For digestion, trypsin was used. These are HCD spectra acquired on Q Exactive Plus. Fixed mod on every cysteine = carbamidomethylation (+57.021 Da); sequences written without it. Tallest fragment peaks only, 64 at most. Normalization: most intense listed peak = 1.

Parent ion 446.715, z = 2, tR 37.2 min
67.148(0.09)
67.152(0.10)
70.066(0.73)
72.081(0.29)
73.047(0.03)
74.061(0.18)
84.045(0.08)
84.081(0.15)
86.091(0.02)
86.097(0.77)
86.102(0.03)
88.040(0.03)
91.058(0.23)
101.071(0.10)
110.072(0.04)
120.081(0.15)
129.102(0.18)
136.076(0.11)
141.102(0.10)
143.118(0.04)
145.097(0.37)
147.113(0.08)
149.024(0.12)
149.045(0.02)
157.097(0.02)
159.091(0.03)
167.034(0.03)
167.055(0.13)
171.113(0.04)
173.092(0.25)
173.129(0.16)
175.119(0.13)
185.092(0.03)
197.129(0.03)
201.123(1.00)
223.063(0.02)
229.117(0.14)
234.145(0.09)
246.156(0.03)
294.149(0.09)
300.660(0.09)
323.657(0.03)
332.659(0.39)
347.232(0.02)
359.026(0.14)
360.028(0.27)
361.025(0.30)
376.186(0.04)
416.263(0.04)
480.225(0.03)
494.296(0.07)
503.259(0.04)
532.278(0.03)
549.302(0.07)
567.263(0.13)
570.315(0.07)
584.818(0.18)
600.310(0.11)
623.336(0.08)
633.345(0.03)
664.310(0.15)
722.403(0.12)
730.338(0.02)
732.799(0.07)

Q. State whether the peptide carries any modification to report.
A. The answer is yes: oxidation on M6.

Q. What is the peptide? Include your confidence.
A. DLPSWM(+15.99)K
Chance of being right: 99%

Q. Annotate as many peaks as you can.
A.
201.12  a2
86.10  L/I immonium
70.07  P immonium
332.66  y5++
129.10  y1-H2O
664.31  y5
84.08  K-NH3 immonium
229.12  b2
567.26  y4
600.31  y5-CH4SO
294.15  y2
300.66  y5-CH4SO++
147.11  y1
503.26  y4-CH4SO
88.04  a1
323.66  y5-H2O++
159.09  W immonium
185.09  PS internal
480.23  y3
157.10  PS-CO internal

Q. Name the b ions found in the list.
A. b2.

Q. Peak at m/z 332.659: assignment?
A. mz=332.659; ion=y5++; description=the last 5 residues (PSWMK), charge 2+

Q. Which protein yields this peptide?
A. DNA-dependent protein kinase catalytic subunit (PRKDC, P78527), residues 2121 to 2127.

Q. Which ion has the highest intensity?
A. Ion: a2. m/z: 201.123. Corresponds to the first 2 residues (DL), charge 1+, minus CO.